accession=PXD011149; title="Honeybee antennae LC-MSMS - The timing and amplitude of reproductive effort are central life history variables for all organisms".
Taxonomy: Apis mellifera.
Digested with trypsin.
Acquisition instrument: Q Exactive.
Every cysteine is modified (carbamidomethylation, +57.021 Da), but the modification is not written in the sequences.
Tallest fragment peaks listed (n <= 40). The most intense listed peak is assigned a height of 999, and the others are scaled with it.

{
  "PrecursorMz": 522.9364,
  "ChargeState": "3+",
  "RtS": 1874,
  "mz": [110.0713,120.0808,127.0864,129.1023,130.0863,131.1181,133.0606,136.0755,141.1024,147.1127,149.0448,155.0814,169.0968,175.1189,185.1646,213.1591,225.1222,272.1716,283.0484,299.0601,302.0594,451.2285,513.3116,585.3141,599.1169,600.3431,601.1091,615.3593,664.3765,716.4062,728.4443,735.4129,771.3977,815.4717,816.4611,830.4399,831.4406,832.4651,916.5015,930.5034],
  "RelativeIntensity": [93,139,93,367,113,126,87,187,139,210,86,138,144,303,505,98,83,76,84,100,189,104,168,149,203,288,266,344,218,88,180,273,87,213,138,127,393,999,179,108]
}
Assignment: LQGPATADEVHGMLK [0.60]
Ion assignments: 129.1023 -> y(1)-H2O; 147.1127 -> y(1); 585.3141 -> y(5); 130.0863 -> y(1)-NH3; 110.0713 -> imm(H); 225.1222 -> b(2)-NH3